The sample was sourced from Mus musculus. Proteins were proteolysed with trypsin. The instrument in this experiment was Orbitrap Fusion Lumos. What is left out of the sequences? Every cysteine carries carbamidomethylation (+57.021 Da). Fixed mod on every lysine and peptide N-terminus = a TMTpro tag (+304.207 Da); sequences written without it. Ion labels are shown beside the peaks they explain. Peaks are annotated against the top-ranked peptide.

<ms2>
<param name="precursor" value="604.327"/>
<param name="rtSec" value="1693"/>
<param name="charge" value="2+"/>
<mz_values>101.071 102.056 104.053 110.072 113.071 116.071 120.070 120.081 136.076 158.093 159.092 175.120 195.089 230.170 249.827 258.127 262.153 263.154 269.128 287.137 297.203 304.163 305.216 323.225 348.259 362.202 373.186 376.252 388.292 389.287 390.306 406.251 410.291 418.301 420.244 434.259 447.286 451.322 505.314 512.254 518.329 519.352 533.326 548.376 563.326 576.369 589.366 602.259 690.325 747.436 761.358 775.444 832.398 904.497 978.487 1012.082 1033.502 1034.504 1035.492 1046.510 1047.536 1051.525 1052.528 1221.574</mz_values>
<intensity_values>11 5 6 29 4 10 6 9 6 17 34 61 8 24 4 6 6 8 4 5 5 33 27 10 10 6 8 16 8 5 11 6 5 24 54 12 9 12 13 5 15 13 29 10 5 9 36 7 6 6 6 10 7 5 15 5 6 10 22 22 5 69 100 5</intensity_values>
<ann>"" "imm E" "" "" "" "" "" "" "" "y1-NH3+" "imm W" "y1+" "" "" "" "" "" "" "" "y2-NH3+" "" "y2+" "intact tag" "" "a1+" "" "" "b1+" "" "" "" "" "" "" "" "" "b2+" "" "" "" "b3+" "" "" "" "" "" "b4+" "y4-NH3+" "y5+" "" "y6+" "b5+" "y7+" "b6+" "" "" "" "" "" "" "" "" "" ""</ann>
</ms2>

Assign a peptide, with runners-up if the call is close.
AAAAWEER
Estimated confidence: confident

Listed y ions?
y1, y2, y5, y6 and y7.

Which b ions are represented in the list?
b1, b2, b3, b4, b5 and b6.

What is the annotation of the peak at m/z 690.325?
m/z 690.325 is assigned as y5+, that is, the last 5 residues (AWEER), charge 1+.